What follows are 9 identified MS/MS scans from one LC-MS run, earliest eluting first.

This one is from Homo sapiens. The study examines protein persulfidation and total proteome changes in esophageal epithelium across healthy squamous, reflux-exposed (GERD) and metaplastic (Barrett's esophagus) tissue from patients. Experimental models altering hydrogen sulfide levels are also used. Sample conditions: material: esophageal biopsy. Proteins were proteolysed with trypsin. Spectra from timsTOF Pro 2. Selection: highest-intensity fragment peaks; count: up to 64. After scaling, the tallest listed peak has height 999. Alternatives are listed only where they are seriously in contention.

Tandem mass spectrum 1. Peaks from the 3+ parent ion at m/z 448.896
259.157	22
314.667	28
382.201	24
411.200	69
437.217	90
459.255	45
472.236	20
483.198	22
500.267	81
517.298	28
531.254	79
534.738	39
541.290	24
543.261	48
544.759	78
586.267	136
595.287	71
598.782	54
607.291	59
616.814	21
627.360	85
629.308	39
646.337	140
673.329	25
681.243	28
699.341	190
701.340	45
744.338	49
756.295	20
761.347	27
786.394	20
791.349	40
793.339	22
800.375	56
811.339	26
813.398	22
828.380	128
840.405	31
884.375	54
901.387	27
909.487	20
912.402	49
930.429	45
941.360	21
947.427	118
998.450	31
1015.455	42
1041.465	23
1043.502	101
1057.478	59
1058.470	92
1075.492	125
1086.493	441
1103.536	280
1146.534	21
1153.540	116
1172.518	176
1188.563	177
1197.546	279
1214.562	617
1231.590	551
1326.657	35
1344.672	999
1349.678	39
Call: LQGERDEWRR (confidence 0.90)
Explained peaks: 259.157 (y3^2), 314.667 (y4-H2O^2), 411.200 (y9^3), 500.267 (y3-NH3), 517.298 (y3), 543.261 (y8-H2O^2), 607.291 (y9-H2O^2), 629.308 (y4-NH3), 646.337 (y4), 699.341 (b6), 744.338 (y5-NH3), 828.380 (b7), 1086.493 (y8-NH3), 1103.536 (y8), 1153.540 (b9-NH3), 1214.562 (y9-NH3), 1231.590 (y9), 1344.672 (p)

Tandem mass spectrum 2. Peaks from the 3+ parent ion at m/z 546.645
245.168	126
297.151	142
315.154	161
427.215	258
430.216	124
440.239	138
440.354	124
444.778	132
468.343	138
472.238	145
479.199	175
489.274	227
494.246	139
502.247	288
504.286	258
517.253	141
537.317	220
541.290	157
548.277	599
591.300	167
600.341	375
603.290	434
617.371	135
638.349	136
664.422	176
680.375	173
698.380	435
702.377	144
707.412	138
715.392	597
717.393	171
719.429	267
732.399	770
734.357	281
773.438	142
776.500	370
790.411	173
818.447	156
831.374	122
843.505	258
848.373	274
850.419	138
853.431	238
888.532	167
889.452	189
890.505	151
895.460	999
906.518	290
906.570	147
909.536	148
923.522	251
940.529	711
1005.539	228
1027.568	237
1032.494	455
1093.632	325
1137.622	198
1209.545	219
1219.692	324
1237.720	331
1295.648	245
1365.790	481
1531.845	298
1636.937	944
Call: SNAKPLSPKDVVASPK (confidence 0.90)
Explained peaks: 638.349 (internal PLSPKD), 680.375 (b7-H2O), 698.380 (b7), 715.392 (y7), 843.505 (y8), 906.518 (b9-NH3), 923.522 (b9), 940.529 (y9), 1027.568 (y10), 1137.622 (b11), 1219.692 (b12-NH3), 1237.720 (y12), 1365.790 (y13)

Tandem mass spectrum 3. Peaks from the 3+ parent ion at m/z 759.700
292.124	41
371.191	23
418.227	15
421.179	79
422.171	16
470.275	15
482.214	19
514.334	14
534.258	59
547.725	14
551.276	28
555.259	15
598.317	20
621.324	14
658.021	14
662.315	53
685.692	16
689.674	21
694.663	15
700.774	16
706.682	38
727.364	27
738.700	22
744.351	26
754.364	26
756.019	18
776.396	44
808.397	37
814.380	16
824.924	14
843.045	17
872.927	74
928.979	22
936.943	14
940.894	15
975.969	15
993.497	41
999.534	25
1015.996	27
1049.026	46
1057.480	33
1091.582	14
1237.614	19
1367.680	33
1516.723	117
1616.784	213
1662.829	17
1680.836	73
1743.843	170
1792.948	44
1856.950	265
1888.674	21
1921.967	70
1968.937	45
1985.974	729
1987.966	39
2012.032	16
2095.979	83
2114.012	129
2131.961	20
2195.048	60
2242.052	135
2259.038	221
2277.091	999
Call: YQELQVSAQLHGDRM[+15.9949]QETK (confidence 0.90)
Explained peaks: 292.124 (b2), 371.191 (internal QEL), 421.179 (b3), 482.214 (y8-NH3^2), 534.258 (b4), 662.315 (b5), 744.351 (b6-NH3), 808.397 (y6), 928.979 (y16^2), 993.497 (y17^2), 1049.026 (y18-NH3^2), 1057.480 (b18-NH3^2), 1516.723 (y13), 1743.843 (y15), 1856.950 (y16), 1921.967 (y17-CH4SO), 1968.937 (y17-NH3), 1985.974 (y17), 2095.979 (y18-H2O), 2114.012 (y18), 2277.091 (p)

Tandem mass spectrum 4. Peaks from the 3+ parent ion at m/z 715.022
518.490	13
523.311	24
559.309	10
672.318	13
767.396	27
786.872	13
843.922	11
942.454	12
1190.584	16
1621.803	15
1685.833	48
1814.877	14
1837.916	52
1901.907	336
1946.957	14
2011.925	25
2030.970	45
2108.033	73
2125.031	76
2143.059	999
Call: LQSELKTM[+15.9949]QDSVEDFKTK (confidence 0.90)
Explained peaks: 672.318 (y11^2), 767.396 (y6), 786.872 (y13^2), 942.454 (y16-H2O^2), 1190.584 (b10), 1685.833 (y14), 1814.877 (y15), 1837.916 (y16-CH4SO), 1901.907 (y16), 2011.925 (y17-H2O), 2143.059 (p)

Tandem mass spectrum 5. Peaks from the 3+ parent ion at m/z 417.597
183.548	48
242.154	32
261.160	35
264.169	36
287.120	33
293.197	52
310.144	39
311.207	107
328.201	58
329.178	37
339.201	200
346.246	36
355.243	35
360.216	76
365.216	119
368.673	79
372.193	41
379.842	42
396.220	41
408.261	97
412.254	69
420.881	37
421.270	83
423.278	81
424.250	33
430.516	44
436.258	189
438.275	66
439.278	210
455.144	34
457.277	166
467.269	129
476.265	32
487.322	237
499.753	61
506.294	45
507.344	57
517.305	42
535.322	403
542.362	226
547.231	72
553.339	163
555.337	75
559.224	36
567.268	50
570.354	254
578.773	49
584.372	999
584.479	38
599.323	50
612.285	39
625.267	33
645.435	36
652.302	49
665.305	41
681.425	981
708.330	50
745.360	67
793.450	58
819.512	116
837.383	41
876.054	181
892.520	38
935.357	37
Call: LKQSLPPGLAVK (confidence 0.90)
Explained peaks: 329.178 (internal QSL), 339.201 (internal PGLA), 365.216 (internal LPPG), 457.277 (b4), 487.322 (y5), 535.322 (internal PPGLAV), 542.362 (a5), 553.339 (b5-NH3), 570.354 (b5), 584.372 (y6), 681.425 (y7)

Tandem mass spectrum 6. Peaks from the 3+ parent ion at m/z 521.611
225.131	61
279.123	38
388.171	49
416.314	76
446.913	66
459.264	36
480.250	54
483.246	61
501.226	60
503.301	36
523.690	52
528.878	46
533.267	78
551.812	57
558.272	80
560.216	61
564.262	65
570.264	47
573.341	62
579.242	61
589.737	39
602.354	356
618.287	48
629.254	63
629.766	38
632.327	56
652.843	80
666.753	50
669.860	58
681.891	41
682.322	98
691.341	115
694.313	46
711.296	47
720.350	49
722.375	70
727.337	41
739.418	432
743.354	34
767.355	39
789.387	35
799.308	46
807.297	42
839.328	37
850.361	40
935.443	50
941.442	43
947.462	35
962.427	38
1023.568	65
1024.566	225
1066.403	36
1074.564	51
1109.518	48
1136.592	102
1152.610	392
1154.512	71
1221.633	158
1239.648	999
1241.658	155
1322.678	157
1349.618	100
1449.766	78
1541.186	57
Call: [-17.0265]-QLVSEGNIHADKIR (confidence 0.90)
Explained peaks: 602.354 (y5), 669.860 (y12^2), 694.313 (b7-NH3), 739.418 (y6), 1023.568 (y9), 1152.610 (y10), 1221.633 (y11-H2O), 1239.648 (y11)

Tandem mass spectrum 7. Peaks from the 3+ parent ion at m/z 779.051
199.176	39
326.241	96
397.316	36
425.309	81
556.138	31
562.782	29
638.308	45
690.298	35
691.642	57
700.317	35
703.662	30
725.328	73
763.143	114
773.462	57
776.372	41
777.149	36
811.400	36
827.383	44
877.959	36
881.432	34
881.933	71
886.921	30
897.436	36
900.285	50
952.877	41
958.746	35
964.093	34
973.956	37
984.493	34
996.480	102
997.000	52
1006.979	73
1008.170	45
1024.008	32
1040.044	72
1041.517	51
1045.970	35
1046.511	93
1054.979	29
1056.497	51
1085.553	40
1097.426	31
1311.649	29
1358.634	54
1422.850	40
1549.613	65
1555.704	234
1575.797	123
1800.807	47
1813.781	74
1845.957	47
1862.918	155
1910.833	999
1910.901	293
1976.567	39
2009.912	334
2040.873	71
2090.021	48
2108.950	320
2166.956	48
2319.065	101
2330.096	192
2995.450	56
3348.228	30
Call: LLVVPM[+15.9949]DGSHWFTM[+15.9949]QSVVEK (confidence 0.90)
Explained peaks: 199.176 (a2), 326.241 (b3), 397.316 (a4), 425.309 (b4), 703.662 (y18^3), 776.372 (y13^2), 1045.970 (y18-H2O^2), 1054.979 (y18^2), 1813.781 (y15), 1910.833 (y16), 2009.912 (y17), 2108.950 (y18)

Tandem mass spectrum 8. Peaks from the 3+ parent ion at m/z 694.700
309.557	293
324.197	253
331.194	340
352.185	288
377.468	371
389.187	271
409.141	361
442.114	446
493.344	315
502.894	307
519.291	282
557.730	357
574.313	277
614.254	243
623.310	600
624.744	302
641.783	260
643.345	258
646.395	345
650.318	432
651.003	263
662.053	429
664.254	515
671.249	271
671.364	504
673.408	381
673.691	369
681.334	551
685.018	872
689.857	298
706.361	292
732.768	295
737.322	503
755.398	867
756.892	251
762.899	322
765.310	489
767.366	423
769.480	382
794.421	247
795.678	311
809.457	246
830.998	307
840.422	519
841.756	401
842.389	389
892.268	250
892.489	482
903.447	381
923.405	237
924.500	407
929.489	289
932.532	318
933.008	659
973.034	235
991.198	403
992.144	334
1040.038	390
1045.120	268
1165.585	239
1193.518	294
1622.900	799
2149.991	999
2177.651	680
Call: AM[+15.9949]LQLLQDKDTYSWLLK (confidence 0.90)
Explained peaks: 646.395 (y5), 689.857 (y11-H2O^2), 755.398 (y12^2), 809.457 (y6), 892.489 (y7-H2O), 903.447 (b15-NH3^2), 929.489 (b8), 932.532 (y15^2), 1622.900 (y13)

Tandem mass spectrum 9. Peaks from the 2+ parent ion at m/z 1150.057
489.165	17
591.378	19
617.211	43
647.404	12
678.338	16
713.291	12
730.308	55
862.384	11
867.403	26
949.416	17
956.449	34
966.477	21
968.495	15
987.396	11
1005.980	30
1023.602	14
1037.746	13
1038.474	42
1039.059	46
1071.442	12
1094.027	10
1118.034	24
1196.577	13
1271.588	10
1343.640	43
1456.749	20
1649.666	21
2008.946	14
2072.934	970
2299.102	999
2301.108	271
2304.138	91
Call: LIPEM[+15.9949]DQIFTEVEM[+15.9949]TTLEK (confidence 0.90)
Explained peaks: 489.165 (internal PEM[+15.9949]D), 730.308 (internal PEM[+15.9949]DQI), 867.403 (y7), 966.477 (y8), 1196.577 (y10), 1343.640 (y11), 1456.749 (y12), 2008.946 (y17-CH4SO), 2072.934 (y17), 2299.102 (p)